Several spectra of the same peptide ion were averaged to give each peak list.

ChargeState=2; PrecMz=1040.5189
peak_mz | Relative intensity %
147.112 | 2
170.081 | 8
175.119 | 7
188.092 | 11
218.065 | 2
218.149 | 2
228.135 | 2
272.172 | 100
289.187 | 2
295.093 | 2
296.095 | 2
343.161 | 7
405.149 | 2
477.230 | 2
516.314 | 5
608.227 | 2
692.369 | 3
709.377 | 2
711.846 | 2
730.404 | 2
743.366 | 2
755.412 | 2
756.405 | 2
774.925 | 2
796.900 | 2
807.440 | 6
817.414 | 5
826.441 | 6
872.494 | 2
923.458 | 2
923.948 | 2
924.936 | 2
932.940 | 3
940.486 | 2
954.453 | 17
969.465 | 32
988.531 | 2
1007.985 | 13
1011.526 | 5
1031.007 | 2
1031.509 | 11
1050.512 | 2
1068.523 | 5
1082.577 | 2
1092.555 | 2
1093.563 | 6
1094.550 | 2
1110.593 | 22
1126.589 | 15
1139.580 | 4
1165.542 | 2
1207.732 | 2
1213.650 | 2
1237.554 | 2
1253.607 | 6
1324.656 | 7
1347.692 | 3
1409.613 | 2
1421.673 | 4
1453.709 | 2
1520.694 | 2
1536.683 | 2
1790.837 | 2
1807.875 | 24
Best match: KLEQQQAN(deam)AVPEEQVDPR
Chance of being right: 0.95
Mods: deamidation on N8
Elemental formula: C87H142N26O33
Explained intensity: 49%
Protein: Ion-translocating oxidoreductase complex subunit C (rsxC, P77611)
Protein positions: 698-715
Organism: Escherichia coli
Stretches of unproven order: K1-Q5, P11-E12, E13-D16
Identified fragments: 175.119 = y1 | 228.135 = int QV | 272.172 = y2 | 343.161 = int QVD | 743.366 = y6 | 755.412 = b6 | 826.441 = b7 | 923.458 = b8-H2O | 969.465 = y8 | 1031.509 = precursor-H2O++ | 1050.512 = y9-H2O | 1068.523 = y9 | 1093.563 = b10-H2O | 1094.550 = b10-NH3 | 1139.580 = y10 | 1237.554 = y11-NH3 | 1453.709 = y13 | 1790.837 = b16-H2O

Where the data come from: This sample is of Escherichia coli origin. Frag. method: HCD.